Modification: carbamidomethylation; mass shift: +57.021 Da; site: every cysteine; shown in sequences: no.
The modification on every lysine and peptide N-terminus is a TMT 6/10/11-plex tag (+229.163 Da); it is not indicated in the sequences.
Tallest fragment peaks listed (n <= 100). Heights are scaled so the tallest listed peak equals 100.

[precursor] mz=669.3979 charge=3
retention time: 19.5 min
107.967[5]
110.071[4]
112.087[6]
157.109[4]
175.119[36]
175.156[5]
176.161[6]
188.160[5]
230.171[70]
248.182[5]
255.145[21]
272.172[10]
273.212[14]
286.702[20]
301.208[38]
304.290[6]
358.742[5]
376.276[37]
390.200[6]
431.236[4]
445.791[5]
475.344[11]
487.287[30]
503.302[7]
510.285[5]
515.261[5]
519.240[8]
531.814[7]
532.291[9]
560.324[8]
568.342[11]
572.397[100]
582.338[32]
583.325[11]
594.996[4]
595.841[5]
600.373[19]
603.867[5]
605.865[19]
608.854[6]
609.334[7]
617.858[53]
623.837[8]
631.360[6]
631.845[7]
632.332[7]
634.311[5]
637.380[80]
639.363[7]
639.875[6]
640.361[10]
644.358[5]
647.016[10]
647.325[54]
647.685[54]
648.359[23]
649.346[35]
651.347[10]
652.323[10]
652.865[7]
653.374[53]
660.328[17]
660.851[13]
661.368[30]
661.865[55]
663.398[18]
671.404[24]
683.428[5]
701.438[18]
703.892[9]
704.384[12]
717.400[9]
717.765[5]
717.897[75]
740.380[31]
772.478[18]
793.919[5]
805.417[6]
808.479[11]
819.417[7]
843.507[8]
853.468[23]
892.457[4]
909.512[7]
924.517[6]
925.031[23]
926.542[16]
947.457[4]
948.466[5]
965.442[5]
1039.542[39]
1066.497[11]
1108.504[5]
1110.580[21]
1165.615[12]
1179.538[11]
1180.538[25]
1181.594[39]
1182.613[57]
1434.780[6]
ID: KETTSGTAAEPVK [99%]
Modifications: only the fixed ones
Molecular formula: C79[13C]12H155N18[15N]3O28
Monoisotopic mass: 2005.1664 Da
Precursor error: +2.7 ppm
Share of listed intensity explained: 32%
Backbone bonds with an ion: 9 of 12
From protein: Cyclin-dependent kinase 12 (Cdk12, Q3MJK5)
Residues: 1064-1076
Species: Rattus norvegicus
Observed mass: 2005.172 Da
Stretches of unproven order: K1-E2, T3-S5
Annotation: 230.17 -> cleaved tag, 286.70 -> y3++, 358.74 -> b2++, 376.28 -> y1, 475.34 -> y2, 503.30 -> b5++, 531.81 -> b6++, 572.40 -> y3, 582.34 -> b7++, 608.85 -> b8-H2O++, 617.86 -> b8++, 653.37 -> b9++, 663.40 -> parent-H2O+++, 683.43 -> y4-H2O, 701.44 -> y4, 717.90 -> b10++, 772.48 -> y5, 843.51 -> y6, 926.54 -> y7-H2O, 1434.78 -> b10

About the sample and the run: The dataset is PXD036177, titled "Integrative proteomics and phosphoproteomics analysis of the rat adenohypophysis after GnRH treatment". Organism of origin: Rattus norvegicus. Digest: trypsin. Which instrument and fragmentation? Q Exactive HF and HCD.